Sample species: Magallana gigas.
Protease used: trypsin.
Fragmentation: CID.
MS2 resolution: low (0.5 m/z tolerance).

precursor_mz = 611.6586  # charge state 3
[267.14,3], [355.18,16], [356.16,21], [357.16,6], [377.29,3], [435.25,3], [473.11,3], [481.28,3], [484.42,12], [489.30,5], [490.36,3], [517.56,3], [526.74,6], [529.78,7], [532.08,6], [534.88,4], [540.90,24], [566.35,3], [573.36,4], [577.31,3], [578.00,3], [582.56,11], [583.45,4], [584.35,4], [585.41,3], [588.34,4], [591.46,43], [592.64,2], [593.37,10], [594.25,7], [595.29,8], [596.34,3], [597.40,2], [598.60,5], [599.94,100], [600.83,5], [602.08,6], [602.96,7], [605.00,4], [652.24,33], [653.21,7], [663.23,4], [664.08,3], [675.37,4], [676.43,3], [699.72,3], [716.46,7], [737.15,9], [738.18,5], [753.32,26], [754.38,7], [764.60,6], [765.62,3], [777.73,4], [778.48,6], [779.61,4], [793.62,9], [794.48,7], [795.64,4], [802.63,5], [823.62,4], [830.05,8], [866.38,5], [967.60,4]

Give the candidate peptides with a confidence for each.
QKIEILELLTGC(+57.02)EMR
Posterior probability: 0.99

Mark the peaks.
435.25 -> y3; 595.29 -> y4; 652.24 -> y5; 753.32 -> y6; 866.38 -> y7; 967.60 -> b8; 484.42 -> b8++; 540.90 -> b9++; 591.46 -> b10++; 582.56 -> b10-H2O++; 596.34 -> y4 isotope; 653.21 -> y5 isotope; 754.38 -> y6 isotope

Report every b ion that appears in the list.
b8, b9 and b10.